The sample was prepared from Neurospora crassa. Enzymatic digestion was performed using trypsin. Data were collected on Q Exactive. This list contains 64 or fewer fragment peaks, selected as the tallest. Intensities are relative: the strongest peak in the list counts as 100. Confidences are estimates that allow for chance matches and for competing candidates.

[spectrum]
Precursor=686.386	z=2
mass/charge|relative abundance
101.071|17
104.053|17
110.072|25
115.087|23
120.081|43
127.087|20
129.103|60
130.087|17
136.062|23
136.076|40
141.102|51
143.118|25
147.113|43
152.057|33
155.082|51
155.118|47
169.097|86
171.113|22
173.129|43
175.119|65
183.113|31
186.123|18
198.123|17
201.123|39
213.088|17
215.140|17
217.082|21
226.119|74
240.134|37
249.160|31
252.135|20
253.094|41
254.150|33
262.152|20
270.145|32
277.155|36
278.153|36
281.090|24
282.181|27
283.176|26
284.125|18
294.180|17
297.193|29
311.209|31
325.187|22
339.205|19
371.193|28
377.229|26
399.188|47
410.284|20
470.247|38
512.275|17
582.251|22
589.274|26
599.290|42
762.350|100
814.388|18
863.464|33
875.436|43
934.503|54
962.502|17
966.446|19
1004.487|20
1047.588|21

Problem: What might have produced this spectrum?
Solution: VGPALATGNTIVMK
Confidence: almost certain, 99%

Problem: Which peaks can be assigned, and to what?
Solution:
imm(M): 104.05
a2: 129.10
y1-NH3: 130.09
y1: 147.11
b3: 254.15
y2: 278.15
a4: 297.19
b4: 325.19
y8: 863.46
y9: 934.50
y10: 1047.59

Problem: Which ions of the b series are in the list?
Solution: b3 and b4.

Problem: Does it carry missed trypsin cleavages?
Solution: None were missed.

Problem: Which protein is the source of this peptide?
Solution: Aldehyde dehydrogenase (NCU03415, Q1K5E9), residues 177 to 190.